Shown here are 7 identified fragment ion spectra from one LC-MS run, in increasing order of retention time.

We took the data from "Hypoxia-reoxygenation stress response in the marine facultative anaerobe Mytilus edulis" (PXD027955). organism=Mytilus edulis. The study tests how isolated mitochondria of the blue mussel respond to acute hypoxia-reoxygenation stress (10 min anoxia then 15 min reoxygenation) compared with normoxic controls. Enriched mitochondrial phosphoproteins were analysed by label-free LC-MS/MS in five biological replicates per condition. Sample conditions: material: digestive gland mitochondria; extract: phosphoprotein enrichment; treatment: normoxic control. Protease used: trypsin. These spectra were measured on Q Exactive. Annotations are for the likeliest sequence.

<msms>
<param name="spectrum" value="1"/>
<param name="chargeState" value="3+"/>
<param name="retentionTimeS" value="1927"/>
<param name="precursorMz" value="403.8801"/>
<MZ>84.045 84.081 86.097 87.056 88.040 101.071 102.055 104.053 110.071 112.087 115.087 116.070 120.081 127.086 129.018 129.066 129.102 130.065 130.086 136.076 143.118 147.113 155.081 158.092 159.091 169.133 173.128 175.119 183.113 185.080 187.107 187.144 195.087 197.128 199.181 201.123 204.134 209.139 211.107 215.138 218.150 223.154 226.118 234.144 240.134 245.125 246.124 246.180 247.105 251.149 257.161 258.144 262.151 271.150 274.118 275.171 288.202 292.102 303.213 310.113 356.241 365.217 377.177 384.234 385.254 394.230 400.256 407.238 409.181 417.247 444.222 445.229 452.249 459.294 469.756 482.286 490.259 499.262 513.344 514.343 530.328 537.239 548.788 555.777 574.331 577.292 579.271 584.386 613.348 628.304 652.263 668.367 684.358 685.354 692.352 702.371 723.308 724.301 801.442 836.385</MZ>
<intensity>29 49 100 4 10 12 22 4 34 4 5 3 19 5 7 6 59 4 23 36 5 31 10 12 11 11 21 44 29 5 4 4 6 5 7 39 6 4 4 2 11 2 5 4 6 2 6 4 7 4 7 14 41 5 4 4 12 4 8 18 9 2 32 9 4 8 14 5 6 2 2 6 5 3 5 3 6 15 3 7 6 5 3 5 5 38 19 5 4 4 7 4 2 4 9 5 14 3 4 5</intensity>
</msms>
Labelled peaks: y1 +K at 147.113 | y2 +Q at 275.171 | y4 +AI at 459.294 | y6 +QD at 702.371 | y7 +V at 801.442 | y8^2+ +H at 469.756 | y10^2+ +DG at 555.777 | b4 at 409.181 | y1-18 at 129.102 | y1-17 at 130.086 | y2-18 at 257.161 | y2-17 at 258.144 | y6-18 at 684.358 | y6-17 at 685.354 | a2 at 187.107 | internal-DGH at 310.113 | immonium Q-17 at 84.045 | immonium K-17 at 84.081 | immonium L/I at 86.097 | immonium D at 88.040 | immonium Q at 101.071 | immonium H at 110.071
Hits:
1. VDGHVQDAIQK, 0.99
Precursor error: +2.9 ppm; Explained intensity: 37%; Cleavages seen: 7 of 10; Measured neutral mass: 1208.618 Da

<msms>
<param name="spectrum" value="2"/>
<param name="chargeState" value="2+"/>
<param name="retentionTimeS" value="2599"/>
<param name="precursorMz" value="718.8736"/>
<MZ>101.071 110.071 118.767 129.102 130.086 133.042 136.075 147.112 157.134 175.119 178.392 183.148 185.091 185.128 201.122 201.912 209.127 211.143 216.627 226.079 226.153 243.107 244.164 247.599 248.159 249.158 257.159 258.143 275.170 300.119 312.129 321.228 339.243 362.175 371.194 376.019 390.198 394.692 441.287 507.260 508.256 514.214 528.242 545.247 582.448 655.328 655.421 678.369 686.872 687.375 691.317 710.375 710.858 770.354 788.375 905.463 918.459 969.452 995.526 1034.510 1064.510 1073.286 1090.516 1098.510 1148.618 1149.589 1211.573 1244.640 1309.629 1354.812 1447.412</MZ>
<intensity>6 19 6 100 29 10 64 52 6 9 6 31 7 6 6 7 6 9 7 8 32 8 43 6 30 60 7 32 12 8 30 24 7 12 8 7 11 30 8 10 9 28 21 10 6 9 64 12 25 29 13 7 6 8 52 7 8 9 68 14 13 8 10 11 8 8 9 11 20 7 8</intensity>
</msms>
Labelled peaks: y1 +K at 147.112 | y2 +T at 248.159 | y4 +C(cam)V at 507.260 | y8 at 969.452 | y9 +E at 1098.510 | y10 +L at 1211.573 | b2 +KP at 226.153 | b3 +L at 339.243 | b9 at 1090.516 | y1-18 at 129.102 | y1-17 at 130.086 | y9-64 at 1034.510 | y11-64 at 1244.640 | b2-17 at 209.127 | b3-18 at 321.228 | precursor-64^2+ at 686.872 | immonium C(cam) at 133.042 | precursor-64^2+ isotope at 687.375
Hits:
1. KPLETTM(ox)LC(cam)VTK, 0.99
Precursor error: -6.1 ppm; Explained intensity: 32%; Cleavages seen: 7 of 11; Measured neutral mass: 1435.733 Da

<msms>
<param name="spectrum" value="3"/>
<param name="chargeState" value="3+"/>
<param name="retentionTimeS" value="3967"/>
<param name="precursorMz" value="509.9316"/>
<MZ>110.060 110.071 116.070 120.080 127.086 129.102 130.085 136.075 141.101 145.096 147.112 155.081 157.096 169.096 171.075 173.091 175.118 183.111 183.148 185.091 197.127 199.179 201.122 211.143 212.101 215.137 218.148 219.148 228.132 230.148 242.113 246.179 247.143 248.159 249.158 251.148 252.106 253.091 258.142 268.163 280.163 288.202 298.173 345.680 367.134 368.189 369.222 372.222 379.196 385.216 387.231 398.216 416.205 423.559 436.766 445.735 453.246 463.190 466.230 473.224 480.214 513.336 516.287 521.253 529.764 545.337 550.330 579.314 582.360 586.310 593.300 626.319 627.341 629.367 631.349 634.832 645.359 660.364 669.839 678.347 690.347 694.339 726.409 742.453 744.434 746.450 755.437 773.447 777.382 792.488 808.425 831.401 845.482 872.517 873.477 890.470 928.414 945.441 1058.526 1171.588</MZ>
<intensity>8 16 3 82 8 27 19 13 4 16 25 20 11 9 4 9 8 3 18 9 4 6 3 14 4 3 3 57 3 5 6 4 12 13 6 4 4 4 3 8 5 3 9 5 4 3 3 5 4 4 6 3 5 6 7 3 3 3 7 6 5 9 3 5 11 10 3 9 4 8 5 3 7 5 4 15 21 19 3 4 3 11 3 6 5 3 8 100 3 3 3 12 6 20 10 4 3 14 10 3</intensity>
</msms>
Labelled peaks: y1 +K at 147.112 | y2 +T at 248.159 | y3 +M at 379.196 | y4 +S at 466.230 | y5 +L at 579.314 | y6 +D at 694.339 | y7 +H at 831.401 | y7^2+ at 416.205 | y8 +N at 945.441 | y8^2+ at 473.224 | y9 +L at 1058.526 | y9^2+ at 529.764 | y10^2+ +L at 586.310 | y11^2+ +P at 634.832 | y11^3+ at 423.559 | y12^2+ +S at 678.347 | b2 +AT at 173.091 | y1-18 at 129.102 | y1-17 at 130.085 | y2-18 at 230.148 | y2-17^2+ at 116.070 | y8-17 at 928.414 | y9-17^2+ at 521.253 | y11-17^2+ at 626.319 | y12-17^2+ at 669.839 | b2-18 at 155.081 | b3-18 at 242.113 | a2 at 145.096 | internal-SPL-18 at 280.163 | internal-SPL at 298.173 | internal-NHD at 367.134 | internal-LNHD at 480.214 | immonium H at 110.071
Hits:
1. ATSPLLNHDLSMTK, 0.99
Precursor error: -2.2 ppm; Explained intensity: 33%; Cleavages seen: 12 of 13; Measured neutral mass: 1526.773 Da

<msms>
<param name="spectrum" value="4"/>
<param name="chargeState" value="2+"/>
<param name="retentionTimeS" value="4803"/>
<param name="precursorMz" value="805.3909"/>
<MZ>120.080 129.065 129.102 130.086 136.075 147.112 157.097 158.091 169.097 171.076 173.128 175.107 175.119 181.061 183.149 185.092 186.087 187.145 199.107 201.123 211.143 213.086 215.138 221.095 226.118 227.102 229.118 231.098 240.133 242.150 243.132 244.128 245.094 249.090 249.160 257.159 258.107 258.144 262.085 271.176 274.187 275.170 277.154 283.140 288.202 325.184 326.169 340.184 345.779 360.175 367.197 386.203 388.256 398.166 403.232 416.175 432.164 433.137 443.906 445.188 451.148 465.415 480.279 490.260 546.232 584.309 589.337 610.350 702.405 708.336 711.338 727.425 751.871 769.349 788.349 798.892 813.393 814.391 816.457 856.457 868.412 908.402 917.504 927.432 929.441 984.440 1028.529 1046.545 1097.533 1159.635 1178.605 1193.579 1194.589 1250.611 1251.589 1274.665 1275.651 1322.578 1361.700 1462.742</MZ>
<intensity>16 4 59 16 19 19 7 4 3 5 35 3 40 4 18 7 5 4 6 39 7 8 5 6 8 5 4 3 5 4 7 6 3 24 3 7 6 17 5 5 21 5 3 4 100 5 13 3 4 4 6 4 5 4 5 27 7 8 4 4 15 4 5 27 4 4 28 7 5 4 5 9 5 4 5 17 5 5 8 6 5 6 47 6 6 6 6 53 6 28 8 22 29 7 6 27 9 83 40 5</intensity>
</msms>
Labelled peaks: y1 +R at 175.119 | y3 +VE at 403.232 | y4 +S at 490.260 | y5 +V at 589.337 | y6 +I at 702.405 | y7 +N at 816.457 | y8 +T at 917.504 | y9 +E at 1046.545 | y10 +L at 1159.635 | y11 +D at 1274.665 | y12 +S at 1361.700 | y13 +T at 1462.742 | b2 +M(ox)T at 249.090 | b4 +SD at 451.148 | y1-17 at 158.091 | y3-17 at 386.203 | y9-18 at 1028.529 | b2-64 at 185.092 | b4-18 at 433.137 | b5-18 at 546.232 | a2 at 221.095
Hits:
1. M(ox)TSDLETNIVSVER, 0.98
Precursor error: +0.5 ppm; Explained intensity: 31%; Cleavages seen: 12 of 13; Measured neutral mass: 1608.767 Da

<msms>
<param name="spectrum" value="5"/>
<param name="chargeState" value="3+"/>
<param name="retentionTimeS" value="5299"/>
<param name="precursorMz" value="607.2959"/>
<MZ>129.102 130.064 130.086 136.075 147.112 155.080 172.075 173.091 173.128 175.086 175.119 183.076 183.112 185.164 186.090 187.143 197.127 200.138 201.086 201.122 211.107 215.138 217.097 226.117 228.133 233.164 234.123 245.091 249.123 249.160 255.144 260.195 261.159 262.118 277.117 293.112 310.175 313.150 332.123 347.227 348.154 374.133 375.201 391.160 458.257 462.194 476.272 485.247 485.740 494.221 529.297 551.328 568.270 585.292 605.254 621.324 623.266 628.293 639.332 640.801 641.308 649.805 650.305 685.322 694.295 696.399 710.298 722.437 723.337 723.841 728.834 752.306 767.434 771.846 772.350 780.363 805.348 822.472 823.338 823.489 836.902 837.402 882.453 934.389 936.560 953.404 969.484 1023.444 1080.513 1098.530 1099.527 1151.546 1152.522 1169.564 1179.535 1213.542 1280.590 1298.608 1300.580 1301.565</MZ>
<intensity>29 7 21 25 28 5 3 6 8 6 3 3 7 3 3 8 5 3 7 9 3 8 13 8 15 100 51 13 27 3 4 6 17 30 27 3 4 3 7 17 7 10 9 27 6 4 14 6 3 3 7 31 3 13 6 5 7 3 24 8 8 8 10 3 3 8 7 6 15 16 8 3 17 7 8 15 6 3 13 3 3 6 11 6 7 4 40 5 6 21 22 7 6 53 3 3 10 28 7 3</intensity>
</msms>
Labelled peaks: y1 +K at 147.112 | y2 +I at 260.195 | y3 +S at 347.227 | y4 +E at 476.272 | y5 +Y at 639.332 | y6 +K at 767.434 | y7 +D at 882.453 | y8 +S at 969.484 | y8^2+ at 485.247 | y9 +E at 1098.530 | y10 +A at 1169.564 | y10^2+ at 585.292 | y11 +E at 1298.608 | y11^2+ at 649.805 | y12^2+ +F at 723.337 | y13^2+ +N at 780.363 | y14^2+ +L at 836.902 | b2 +FL at 261.159 | b3 +N at 375.201 | y1-18 at 129.102 | y1-17 at 130.086 | y4-18 at 458.257 | y5-18 at 621.324 | y9-18 at 1080.513 | y10-18 at 1151.546 | y11-18 at 1280.590 | y11-18^2+ at 640.801 | b13-18^2+ at 771.846 | a2 at 233.164 | internal-EA-28 at 173.091 | internal-SI-28 at 173.128 | internal-EA-18 at 183.076 | internal-SI-18 at 183.112 | internal-LN-28 at 200.138 | internal-EA at 201.086 | internal-SI at 201.122 | internal-LN at 228.133 | internal-NF-28 at 234.123 | internal-FE-28 at 249.123 | internal-NF at 262.118 | internal-FE at 277.117 | internal-YE at 293.112 | internal-FEA at 348.154 | internal-NFE at 391.160 | internal-NFEA at 462.194 | internal-SDKY at 494.221 | immonium Y at 136.075 | y11-18^2+ isotope at 641.308 | y11^2+ isotope at 650.305 | y12^2+ isotope at 723.841 | b13-18^2+ isotope at 772.350 | y14^2+ isotope at 837.402 | y9 isotope at 1099.527
Hits:
1. FLNFEAESDKYESIK, 0.99
Precursor error: -0.9 ppm; Explained intensity: 75%; Cleavages seen: 14 of 14; Measured neutral mass: 1818.866 Da

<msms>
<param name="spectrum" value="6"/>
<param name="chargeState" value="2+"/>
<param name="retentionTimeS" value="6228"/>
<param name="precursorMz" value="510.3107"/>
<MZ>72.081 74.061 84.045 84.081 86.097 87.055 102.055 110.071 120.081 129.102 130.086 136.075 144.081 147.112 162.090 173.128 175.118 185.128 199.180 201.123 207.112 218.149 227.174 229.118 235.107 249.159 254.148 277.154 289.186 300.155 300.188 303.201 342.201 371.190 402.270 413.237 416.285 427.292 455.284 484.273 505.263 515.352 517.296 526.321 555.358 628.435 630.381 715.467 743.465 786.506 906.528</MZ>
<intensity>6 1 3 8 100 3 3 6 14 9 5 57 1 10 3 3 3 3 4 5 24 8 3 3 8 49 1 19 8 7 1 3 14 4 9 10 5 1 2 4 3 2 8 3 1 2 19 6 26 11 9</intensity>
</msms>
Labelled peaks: y1 +K at 147.112 | y2 +A at 218.149 | y3 +A at 289.186 | y4 +L at 402.270 | y5 +D at 517.296 | y6 +L at 630.381 | y7 +I at 743.465 | y8 +Y at 906.528 | b2 +IY at 277.154 | y1-18 at 129.102 | y1-17 at 130.086 | y2-17 at 201.123 | a2 at 249.159 | internal-LA at 185.128 | internal-IL-28 at 199.180 | internal-IL at 227.174 | internal-LD at 229.118 | internal-DLA at 300.155 | internal-ILD at 342.201 | internal-DLAA at 371.190 | internal-LDLA at 413.237 | internal-ILDL at 455.284 | internal-YILD at 505.263 | immonium K-17 at 84.081 | immonium L/I at 86.097 | immonium Y at 136.075
Hits:
1. IYILDLAAK, 0.99
Precursor error: +0.6 ppm; Explained intensity: 77%; Cleavages seen: 8 of 8; Measured neutral mass: 1018.607 Da

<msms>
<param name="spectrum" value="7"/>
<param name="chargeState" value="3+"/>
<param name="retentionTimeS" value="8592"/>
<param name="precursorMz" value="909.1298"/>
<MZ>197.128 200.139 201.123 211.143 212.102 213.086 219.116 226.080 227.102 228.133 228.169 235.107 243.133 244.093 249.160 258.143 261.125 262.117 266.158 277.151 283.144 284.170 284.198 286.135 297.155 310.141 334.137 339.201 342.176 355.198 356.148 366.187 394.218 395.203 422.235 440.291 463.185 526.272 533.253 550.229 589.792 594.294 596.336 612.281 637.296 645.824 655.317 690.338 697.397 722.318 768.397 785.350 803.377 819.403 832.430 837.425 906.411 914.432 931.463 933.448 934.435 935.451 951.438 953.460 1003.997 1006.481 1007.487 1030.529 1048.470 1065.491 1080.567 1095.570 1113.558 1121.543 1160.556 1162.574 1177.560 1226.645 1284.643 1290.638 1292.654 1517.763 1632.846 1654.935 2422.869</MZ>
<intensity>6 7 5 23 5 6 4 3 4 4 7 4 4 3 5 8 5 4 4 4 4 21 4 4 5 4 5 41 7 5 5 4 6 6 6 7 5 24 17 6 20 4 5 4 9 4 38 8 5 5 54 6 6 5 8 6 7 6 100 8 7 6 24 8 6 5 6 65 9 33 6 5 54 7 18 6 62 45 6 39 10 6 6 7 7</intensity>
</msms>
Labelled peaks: y2 +HK at 284.170 | y4 +NQ at 526.272 | y5 +E at 655.317 | y6 +L at 768.397 | y7 +Y at 931.463 | y8 +V at 1030.529 | y9 +M(ox) at 1177.560 | y10 +L at 1290.638 | y10^2+ at 645.824 | y12 +NL at 1517.763 | b3 +SGL at 258.143 | b4 +P at 355.198 | b6 +LQ at 596.336 | b7 +T at 697.397 | y2-18 at 266.158 | y3-18 at 394.218 | y3-17 at 395.203 | y5-18 at 637.296 | y7-17 at 914.432 | y9-64 at 1113.558 | y9-17 at 1160.556 | y10-64 at 1226.645 | y16-17^2+ at 1006.481 | internal-NL-28 at 200.139 | internal-LP at 211.143 | internal-EN-18 at 226.080 | internal-NL at 228.133 | internal-LE at 243.133 | internal-EN at 244.093 | internal-YL-28 at 249.160 | internal-LM(ox) at 261.125 | internal-FN at 262.117 | internal-YL at 277.151 | internal-PLQ at 339.201 | internal-NNL at 342.176 | internal-PLQTSY at 690.338
Hits:
1. SGLPLQTSYFNNLLM(ox)VYLENQHK, 0.99
Precursor error: +3.5 ppm; Explained intensity: 67%; Cleavages seen: 13 of 22; Measured neutral mass: 2724.368 Da